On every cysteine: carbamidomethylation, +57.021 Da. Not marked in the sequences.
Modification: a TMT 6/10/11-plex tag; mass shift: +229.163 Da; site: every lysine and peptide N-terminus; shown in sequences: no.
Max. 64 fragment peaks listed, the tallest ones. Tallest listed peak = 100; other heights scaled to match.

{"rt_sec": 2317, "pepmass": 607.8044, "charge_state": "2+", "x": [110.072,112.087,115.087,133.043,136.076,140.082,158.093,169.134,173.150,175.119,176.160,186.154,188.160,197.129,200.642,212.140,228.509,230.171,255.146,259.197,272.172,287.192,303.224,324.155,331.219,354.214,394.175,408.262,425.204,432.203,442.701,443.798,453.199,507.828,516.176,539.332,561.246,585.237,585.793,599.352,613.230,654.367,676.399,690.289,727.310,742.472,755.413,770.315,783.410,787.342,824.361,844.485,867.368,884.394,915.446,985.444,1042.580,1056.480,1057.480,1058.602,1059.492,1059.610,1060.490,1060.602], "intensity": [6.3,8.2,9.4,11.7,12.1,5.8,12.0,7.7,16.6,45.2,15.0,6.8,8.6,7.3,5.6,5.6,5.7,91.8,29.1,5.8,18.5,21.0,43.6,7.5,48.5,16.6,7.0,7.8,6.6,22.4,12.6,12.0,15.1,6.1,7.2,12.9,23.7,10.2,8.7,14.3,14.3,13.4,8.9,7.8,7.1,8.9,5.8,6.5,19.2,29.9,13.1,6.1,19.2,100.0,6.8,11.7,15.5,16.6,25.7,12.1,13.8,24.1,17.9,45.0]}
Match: TPPEECPR
Confidence in the match: 99%
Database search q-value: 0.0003 | From protein: Small ribosomal subunit protein mS43 (MRP1, P10662) | Residues: 103-110 | Order taken from the database: none
Explained peaks: 175.119 y1; 272.172 y2; 432.203 y3; 561.246 y4; 690.289 y5; 787.342 y6; 394.175 y6++; 884.394 y7; 442.701 y7++; 331.219 b1; 654.367 b4; 783.410 b5; 158.093 y1-NH3; 255.146 y2-NH3; 770.315 y6-NH3; 867.368 y7-NH3; 303.224 a1; 755.413 a5; 324.155 internal PPE; 453.199 internal PPEE; 516.176 internal PEEC; 613.230 internal PPEEC; 112.087 imm R-NH3; 133.043 imm C(cam); 230.171 cleaved tag

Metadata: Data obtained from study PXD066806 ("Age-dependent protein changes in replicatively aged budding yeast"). This sample is of Saccharomyces cerevisiae origin. Conditions of this sample: strain: BY4743 (diploid); material: isolated nuclei. The peptides result from digestion with trypsin. The peptides were measured on Q Exactive.